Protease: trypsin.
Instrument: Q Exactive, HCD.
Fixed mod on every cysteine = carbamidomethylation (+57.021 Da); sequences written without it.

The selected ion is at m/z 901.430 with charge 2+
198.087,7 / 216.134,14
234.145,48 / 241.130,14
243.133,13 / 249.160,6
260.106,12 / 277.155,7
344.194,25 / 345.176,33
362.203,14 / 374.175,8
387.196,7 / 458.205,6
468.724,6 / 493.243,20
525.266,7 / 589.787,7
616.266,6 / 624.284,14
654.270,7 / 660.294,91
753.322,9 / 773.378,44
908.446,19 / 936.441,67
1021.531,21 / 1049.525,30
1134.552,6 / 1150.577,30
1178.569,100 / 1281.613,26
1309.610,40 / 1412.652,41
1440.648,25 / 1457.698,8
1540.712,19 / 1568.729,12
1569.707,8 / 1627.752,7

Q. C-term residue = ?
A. Lysine, symbol K.

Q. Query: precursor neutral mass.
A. It comes to 1800.845 Da, via (m/z − 1.00728) × 2.

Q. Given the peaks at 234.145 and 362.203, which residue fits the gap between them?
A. Observed 128.058, residue mass 128.059, matched to glutamine (Q).

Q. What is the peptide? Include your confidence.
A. TREGTDLYLEMMQSK, 0.99

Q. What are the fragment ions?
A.
216.134  y(2)-H2O
234.145  y(2)
241.130  b(2)-NH3
243.133  internal LE
249.160  internal LY-CO
260.106  internal MQ
277.155  internal LY
344.194  y(3)-H2O
345.176  y(3)-NH3
362.203  y(3)
374.175  internal LEM
387.196  b(3)
468.724  b(8) 2+
493.243  y(4)
525.266  b(9) 2+
589.787  b(10) 2+
624.284  y(5)
660.294  b(6)
753.322  y(6)
773.378  b(7)
908.446  a(8)
936.441  b(8)
1021.531  a(9)
1049.525  b(9)
1150.577  a(10)
1178.569  b(10)
1281.613  a(11)
1309.610  b(11)
1412.652  a(12)
1440.648  b(12)

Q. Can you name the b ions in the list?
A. b3, b6, b7, b8, b9, b10, b11 and b12.

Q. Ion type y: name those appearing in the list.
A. y2, y3, y4, y5 and y6.